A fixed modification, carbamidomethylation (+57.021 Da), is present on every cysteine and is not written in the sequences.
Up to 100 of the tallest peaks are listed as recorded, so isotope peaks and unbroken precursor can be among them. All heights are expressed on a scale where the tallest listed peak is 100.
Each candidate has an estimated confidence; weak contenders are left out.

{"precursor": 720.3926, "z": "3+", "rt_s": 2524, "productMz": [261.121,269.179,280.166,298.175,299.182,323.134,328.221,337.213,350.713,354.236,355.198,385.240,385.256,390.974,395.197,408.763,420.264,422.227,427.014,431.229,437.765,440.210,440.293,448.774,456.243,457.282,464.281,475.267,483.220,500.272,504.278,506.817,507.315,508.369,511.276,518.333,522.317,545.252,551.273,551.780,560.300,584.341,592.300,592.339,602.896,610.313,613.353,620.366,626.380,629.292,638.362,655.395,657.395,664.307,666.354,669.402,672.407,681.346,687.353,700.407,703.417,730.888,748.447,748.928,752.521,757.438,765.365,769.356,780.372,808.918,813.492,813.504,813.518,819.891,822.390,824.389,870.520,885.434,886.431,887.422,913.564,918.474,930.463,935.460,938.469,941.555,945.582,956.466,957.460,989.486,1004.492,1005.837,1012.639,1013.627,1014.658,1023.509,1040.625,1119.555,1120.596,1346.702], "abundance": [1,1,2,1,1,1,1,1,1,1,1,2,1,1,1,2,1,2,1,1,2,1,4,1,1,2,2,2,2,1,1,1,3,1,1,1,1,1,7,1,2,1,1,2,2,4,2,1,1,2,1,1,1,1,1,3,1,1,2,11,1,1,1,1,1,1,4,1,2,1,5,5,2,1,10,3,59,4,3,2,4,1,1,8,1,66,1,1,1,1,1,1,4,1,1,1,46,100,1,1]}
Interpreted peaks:
1119.555  y11
941.555  b9
870.520  b8
1040.625  b10
700.407  b6
822.390  y8
935.460  y9
551.273  y11-H2O++
813.492  b7
765.365  y7
440.293  b4
913.564  a9
669.402  b13++
280.166  PSL-H2O internal
1004.492  y10-H2O
355.198  AVPS internal
1346.702  y14
456.243  PSLGT internal
269.179  b5++
748.447  b15++
551.780  y11-H2O++ M+1
350.713  b6++
298.175  PSL internal
664.307  y6
261.121  PY internal
545.252  y5-H2O
431.229  GLPY internal
Putative peptide: RLGLPYLGAVPSLGTTVDDSK (99%)
Chemical formula: C96H159N25O31
Calculated mass: 2158.1634 Da
Precursor mass error: -3.4 ppm
Explained intensity: 76%
Bonds covered: 11 of 20
Precursor neutral mass: 2158.156 Da

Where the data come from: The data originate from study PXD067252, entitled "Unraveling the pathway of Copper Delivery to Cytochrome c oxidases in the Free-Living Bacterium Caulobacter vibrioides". The sample comes from Caulobacter vibrioides NA1000. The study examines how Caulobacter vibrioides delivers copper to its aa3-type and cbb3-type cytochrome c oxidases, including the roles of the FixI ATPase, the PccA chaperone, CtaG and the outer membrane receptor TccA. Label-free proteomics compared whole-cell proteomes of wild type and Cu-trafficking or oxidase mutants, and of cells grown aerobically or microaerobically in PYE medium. The sample: strain: NA1000; material: whole cells. Digested with trypsin. The mass spectrometer was timsTOF Pro.